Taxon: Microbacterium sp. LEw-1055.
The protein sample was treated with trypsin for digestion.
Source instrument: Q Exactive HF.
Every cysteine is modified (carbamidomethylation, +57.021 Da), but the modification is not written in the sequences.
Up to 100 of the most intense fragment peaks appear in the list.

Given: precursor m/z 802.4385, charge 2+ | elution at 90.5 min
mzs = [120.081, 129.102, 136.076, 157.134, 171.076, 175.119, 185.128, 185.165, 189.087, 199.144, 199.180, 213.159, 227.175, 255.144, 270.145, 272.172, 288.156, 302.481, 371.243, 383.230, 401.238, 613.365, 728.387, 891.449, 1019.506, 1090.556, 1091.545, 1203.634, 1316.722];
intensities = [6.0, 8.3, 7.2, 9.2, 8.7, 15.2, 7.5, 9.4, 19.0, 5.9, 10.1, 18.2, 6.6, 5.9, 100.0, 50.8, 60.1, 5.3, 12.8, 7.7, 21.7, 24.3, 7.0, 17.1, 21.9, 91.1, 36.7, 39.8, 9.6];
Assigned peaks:
mz,ion
175.119,y1 +R
272.172,y2 +P
371.243,y3 +V
613.365,y5 +EL
728.387,y6 +D
891.449,y7 +Y
1019.506,y8 +Q
1090.556,y9 +A
1203.634,y10 +I
1316.722,y11 +L
189.087,b2 +TS
288.156,b3 +V
401.238,b4 +L
255.144,y2-NH3
171.076,b2-H2O
270.145,b3-H2O
383.230,b4-H2O
157.134,internal-IA-CO
185.128,internal-IA
185.165,internal-VL-CO
199.180,internal-LI-CO
213.159,internal-VL
227.175,internal-LI
136.076,Y immonium
Putative peptide: TSVLIAQYDELVPR
Confidence: 0.99
Calculated monoisotopic mass: 1602.8617 Da
Precursor error: +0.5 ppm
Bonds covered: 11 of 13
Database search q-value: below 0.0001
Observed mass: 1602.862 Da
Order not fixed by the main ion series: T1-S2, E10-L11